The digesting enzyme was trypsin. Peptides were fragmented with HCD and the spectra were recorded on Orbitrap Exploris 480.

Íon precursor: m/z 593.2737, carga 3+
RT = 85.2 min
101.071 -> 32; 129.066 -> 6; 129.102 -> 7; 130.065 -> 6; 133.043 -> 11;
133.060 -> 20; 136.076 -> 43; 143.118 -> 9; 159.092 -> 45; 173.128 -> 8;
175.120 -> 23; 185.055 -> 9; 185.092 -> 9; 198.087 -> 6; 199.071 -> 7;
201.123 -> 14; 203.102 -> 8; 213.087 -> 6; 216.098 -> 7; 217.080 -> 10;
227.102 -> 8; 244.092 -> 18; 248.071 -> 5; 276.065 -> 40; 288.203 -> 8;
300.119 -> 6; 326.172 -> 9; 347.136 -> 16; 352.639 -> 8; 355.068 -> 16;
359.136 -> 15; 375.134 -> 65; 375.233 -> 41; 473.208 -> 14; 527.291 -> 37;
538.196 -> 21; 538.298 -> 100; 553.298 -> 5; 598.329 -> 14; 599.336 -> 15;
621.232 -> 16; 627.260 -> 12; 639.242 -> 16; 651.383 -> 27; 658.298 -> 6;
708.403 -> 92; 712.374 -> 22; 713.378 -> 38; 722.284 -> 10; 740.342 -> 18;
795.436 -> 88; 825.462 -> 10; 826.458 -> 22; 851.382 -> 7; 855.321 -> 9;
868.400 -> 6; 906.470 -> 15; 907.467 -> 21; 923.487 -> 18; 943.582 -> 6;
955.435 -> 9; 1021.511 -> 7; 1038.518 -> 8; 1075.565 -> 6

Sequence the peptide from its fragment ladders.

Precursor neutral mass is 1776.799 Da (m/z 593.2737, charge state 3+).

y series read C-terminus first; origin at water plus a proton (19.018):
y1 175.120: +156.102 = R
y2 288.203: +113.083 = L/I
y3 375.233: +87.030 = S
y4 538.298: +163.065 = Y
y5 651.383: +113.085 = L/I
y6 708.403: +57.020 = G
y7 795.436: +87.033 = S
y8 923.487: +128.051 = Q
y9 1038.518: +115.031 = D
Spacing between the final y ion and MH+: 739.29 = a stretch of undetermined residues

b ions in order from the N-terminus, measured from a proton (1.007):
b2 276.065: +275.058 = possibly C(+57.02) + D (order not shown)
b3 375.134: +99.069 = V
b4 538.196: +163.062 = Y
b5 639.242: +101.046 = T
b7 855.321: +216.079 = possibly D + T, or E + S (order not shown)

Across the two ladders, b 639.242 to the complement of y 1038.518: 101.05 = T

Combined: [gap 275.058]VYTTDQSGLYSLR. These steps give only the mass of each gap. Mass does not tell L from I, so L stands for either.

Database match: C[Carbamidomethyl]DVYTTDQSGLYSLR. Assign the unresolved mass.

275.058 Da is C[Carbamidomethyl]D, whose residues add up to 275.058.
The whole peptide comes to 1776.799 Da, against 1776.799 measured.

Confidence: 0.99
Peak labels: 101.071 is imm. Q | 133.043 is a1 | 136.076 is imm. Y | 173.128 is internal-SL-CO | 175.120 is y1 | 185.092 is internal-TT-H2O | 198.087 is internal-QS-H2O | 199.071 is internal-TD-H2O | 201.123 is internal-SL | 203.102 is internal-TT | 216.098 is internal-QS | 217.080 is internal-TD | 244.092 is internal-DQ | 248.071 is a2 | 276.065 is b2 | 288.203 is y2 | 347.136 is a3 | 375.134 is b3 | 375.233 is y3 | 538.196 is b4 | 538.298 is y4 | 621.232 is b5-H2O | 639.242 is b5 | 651.383 is y5 | 708.403 is y6 | 722.284 is b6-H2O | 795.436 is y7 | 855.321 is b7 | 906.470 is y8-NH3 | 923.487 is y8 | 1038.518 is y9
Looks chimeric with: DGWLNAPPGTR/2 at m/z 592.30, with 359.136 is b3 | 527.291 is y5 | 598.329 is y6 | 712.374 is y7 | 825.462 is y8